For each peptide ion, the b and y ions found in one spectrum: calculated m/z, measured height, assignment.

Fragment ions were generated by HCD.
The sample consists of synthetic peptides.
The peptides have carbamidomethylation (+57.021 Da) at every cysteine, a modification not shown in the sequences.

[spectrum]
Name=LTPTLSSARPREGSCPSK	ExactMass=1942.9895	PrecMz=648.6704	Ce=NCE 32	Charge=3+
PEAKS
147.113;9 y1
215.139;20 b2
331.198;5 y3
666.328;1 y12^2
709.844;8 y13^2
766.386;11 y14^2
807.407;7 b15^2
816.910;15 y15^2
865.436;100 y16^2
899.449;3 b17^2
915.960;4 y17^2

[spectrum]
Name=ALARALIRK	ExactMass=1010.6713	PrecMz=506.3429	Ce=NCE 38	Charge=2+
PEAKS
147.113;100 y1
185.128;79 b2
242.156;10 b5^2
256.166;9 b3
298.698;3 b6^2
303.214;9 y2
378.764;4 y6^2
412.267;27 b4
414.282;8 y7^2
416.298;9 y3
433.290;61 b8^2
470.824;6 y8^2
483.304;10 b5
529.382;13 y4
596.388;65 b6
600.419;55 y5
709.472;70 b7
865.573;3 b8

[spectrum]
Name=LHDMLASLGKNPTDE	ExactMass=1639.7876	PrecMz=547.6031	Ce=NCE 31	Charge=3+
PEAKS
148.060;100 y1
251.150;29 b2
263.087;47 y2
364.135;3 y3
366.177;20 b3
384.689;4 b7^2
437.219;9 y8^2
461.188;36 y4
497.218;28 b4
575.231;12 y5
590.811;18 b11^2
610.302;38 b5
639.337;6 b12^2
681.339;45 b6
689.861;10 b13^2
703.326;8 y6
760.347;89 y7
768.371;36 b7
873.431;13 y8
881.455;3 b8
938.476;5 b9
960.463;6 y9
1066.571;3 b10

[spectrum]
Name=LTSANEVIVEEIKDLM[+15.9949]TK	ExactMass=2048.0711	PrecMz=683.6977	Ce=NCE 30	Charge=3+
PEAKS
147.113;14 y1
215.139;57 b2
248.160;6 y2
508.280;10 y4
561.789;6 y9^2
611.323;15 y10^2
623.307;7 y5
667.865;29 y11^2
717.400;26 y12^2
751.402;13 y6
781.921;21 y13^2
838.942;34 y14^2
864.486;9 y7
874.461;28 y15^2
917.977;100 y16^2
968.501;38 y17^2
993.529;7 y8
1122.571;20 y9
1221.640;17 y10
1334.724;9 y11

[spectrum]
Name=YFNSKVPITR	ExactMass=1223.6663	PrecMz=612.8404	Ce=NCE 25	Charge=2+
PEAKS
175.119;9 y1
276.167;3 y2
311.139;32 b2
357.237;1 y6^2
389.251;2 y3
400.753;4 y7^2
425.182;19 b3
457.775;92 y8^2
486.303;100 y4
512.214;15 b4
531.309;50 y9^2
585.372;69 y5
640.309;19 b5
713.467;28 y6
739.377;36 b6
800.499;36 y7
836.430;1 b7
914.542;45 y8
949.514;3 b8
1050.562;3 b9
1061.610;2 y9

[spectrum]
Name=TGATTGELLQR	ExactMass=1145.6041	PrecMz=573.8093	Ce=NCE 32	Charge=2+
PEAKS
159.076;69 b2
175.119;15 y1
230.114;42 b3
303.178;14 y2
331.161;12 b4
408.732;4 y7^2
416.262;19 y3
432.209;2 b5
489.230;1 b6
529.346;27 y4
618.273;1 b7
658.388;19 y5
715.410;100 y6
731.357;1 b8
816.457;90 y7
917.505;65 y8
988.542;17 y9
1045.564;8 y10

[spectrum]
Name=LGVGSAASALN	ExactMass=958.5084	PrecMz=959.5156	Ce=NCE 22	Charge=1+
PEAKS
133.061;1 y1
246.145;2 y2
270.181;1 b3
317.182;1 y3
327.203;1 b4
404.214;4 y4
414.235;6 b5
475.251;16 y5
485.272;13 b6
546.288;11 y6
556.309;41 b7
633.320;5 y7
643.341;24 b8
690.342;15 y8
714.378;79 b9
789.410;7 y9
827.462;100 b10
846.432;3 y10

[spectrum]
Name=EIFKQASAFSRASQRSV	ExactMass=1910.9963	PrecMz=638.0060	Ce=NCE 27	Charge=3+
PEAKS
118.086;2 y1
205.118;1 y2
243.134;19 b2
390.202;3 b3
519.278;2 y9^2
554.797;3 y10^2
598.313;16 y11^2
633.831;50 y12^2
646.356;5 b5
647.347;3 y6
697.860;100 y13^2
717.393;2 b6
761.908;37 y14^2
835.442;63 y15^2

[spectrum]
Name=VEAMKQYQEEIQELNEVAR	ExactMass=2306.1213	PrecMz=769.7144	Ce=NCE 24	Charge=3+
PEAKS
175.119;9 y1
229.118;44 b2
246.156;19 y2
300.155;18 b3
345.224;14 y3
351.201;1 y6^2
431.196;7 b4
474.267;14 y4
479.751;15 y8^2
489.739;9 b8^2
536.293;14 y9^2
554.261;18 b9^2
559.291;4 b5
588.310;61 y5
618.782;76 b10^2
665.336;2 y11^2
675.324;16 b11^2
687.349;9 b6
701.394;61 y6
739.353;15 b12^2
803.875;28 b13^2
830.437;80 y7
850.413;11 b7
860.417;3 b14^2
917.438;2 b15^2
938.974;6 y15^2
958.495;100 y8
978.471;15 b8
981.959;5 b16^2
1004.494;6 y16^2
1031.494;14 b17^2
1040.012;31 y17^2
1071.579;24 y9
1104.534;5 y18^2
1107.514;13 b9
1200.622;8 y10
1236.557;36 b10
1329.664;5 y11
1349.641;18 b11
1477.699;3 b12
1719.826;1 b14
1748.845;1 y14

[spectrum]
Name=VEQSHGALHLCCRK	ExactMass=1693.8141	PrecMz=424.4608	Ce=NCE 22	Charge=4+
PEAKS
147.113;1 y1
229.118;9 b2
291.138;1 b5^2
312.141;1 y4^2
320.495;1 b9^3
357.177;1 b3
358.189;1 b10^3
368.683;4 y5^2
411.533;1 b11^3
417.878;3 y10^3
437.213;1 y6^2
446.889;8 y11^3
463.245;1 y3
480.238;2 b9^2
489.575;34 y12^3
493.755;1 y7^2
516.910;1 b13^3
529.273;1 y8^2
532.589;100 y13^3
536.780;1 b10^2
557.784;8 y9^2
623.275;3 y4
626.314;4 y10^2
669.830;7 y11^2
733.859;1 y12^2
736.359;1 y5
822.410;1 b8
873.418;1 y6

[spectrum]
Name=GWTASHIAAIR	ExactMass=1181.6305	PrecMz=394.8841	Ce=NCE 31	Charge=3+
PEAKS
175.119;20 y1
244.108;29 b2
272.184;2 y5^2
288.203;4 y2
340.714;39 y6^2
359.240;18 y3
384.230;29 y7^2
419.748;13 y8^2
430.277;100 y4
470.272;25 y9^2
543.361;83 y5
680.420;22 y6
767.452;30 y7
838.489;4 y8

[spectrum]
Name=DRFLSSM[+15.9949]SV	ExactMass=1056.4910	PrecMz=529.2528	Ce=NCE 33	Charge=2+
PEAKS
118.086;40 y1
205.118;100 y2
272.135;15 b2
310.164;3 b5^2
352.154;12 y3
419.204;19 b3
427.197;2 b7^2
439.186;3 y4
470.713;3 b8^2
526.218;3 y5
532.288;80 b4
619.320;74 b5
706.352;91 b6
853.387;95 b7
940.419;33 b8

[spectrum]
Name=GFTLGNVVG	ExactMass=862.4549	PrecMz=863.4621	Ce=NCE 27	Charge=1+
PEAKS
175.108;2 y2
205.097;4 b2
274.176;2 y3
306.145;34 b3
388.219;3 y4
419.229;9 b4
476.250;9 b5
590.293;19 b6
659.372;6 y7
689.362;100 b7
788.430;27 b8

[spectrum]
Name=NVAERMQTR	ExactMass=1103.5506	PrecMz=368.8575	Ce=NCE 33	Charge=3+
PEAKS
175.119;100 y1
276.167;12 y2
346.187;19 y5^2
404.225;7 y3
410.708;32 y6^2
446.227;99 y7^2
495.761;15 y8^2
535.266;16 y4